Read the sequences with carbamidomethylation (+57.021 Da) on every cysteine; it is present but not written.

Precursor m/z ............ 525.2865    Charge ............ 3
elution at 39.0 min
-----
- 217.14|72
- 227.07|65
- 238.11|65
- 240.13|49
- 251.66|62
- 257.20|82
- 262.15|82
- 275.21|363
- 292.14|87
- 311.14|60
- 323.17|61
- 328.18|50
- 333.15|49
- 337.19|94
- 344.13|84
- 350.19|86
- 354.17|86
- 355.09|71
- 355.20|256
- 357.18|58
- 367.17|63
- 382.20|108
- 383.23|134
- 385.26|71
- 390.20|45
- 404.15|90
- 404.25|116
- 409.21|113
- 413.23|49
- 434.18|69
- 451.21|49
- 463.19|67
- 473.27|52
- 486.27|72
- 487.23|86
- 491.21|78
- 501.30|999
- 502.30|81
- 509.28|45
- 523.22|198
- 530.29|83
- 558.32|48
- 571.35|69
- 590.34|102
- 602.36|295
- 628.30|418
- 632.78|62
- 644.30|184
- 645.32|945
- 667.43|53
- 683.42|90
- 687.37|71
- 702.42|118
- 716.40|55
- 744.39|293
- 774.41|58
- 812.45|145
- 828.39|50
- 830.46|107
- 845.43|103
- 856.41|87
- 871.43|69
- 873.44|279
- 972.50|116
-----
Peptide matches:
1) (+26)-KIDFDVEVTPEKK, 0.80
Identified fragments: 257.20 y_2-H2O, 275.21 y_2, 323.17 b_5++, 355.20 internal-PEK, 383.23 b_3, 404.25 y_3, 491.21 internal-IDFD, 501.30 y_4, 602.36 y_5, 628.30 b_5-NH3, 645.32 b_5, 683.42 y_6-H2O, 716.40 a_6, 744.39 b_6, 812.45 y_7-H2O, 830.46 y_7, 845.43 a_7, 856.41 b_7-NH3, 873.44 b_7, 972.50 b_8

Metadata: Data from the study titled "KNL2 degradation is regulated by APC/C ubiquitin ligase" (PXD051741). Sampled organism(s): Arabidopsis thaliana. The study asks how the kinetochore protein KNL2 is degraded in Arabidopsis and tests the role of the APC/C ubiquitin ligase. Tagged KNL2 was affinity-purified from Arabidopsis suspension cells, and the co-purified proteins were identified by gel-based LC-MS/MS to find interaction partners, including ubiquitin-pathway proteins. Conditions of this sample: extract: IgG bead affinity purification, in-gel tryptic digest. Digested with trypsin. The peptides were measured on maXis.